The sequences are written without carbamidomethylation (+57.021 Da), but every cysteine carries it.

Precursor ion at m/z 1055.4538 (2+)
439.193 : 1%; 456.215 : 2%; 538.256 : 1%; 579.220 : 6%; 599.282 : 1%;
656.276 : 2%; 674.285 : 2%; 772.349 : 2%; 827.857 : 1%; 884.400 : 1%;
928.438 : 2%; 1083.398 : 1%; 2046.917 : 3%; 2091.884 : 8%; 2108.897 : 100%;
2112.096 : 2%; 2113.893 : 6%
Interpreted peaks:
579.220,y4
1083.398,y8
599.282,b6
928.438,b9 +DTI
Peptide: LNGDAQDTIVDM[Oxidation]LEN[Deamidated]CER, possible

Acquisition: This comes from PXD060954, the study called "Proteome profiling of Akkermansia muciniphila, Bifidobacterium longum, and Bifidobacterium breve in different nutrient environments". Taxonomy: Akkermansia muciniphila ATCC BAA-835. Conditions of this sample: strain: ATCC BAA-835; treatment: monoculture; medium: BHI base medium; material: cell pellet; time: 24 h. Digest: trypsin. The peptides were measured on timsTOF Pro.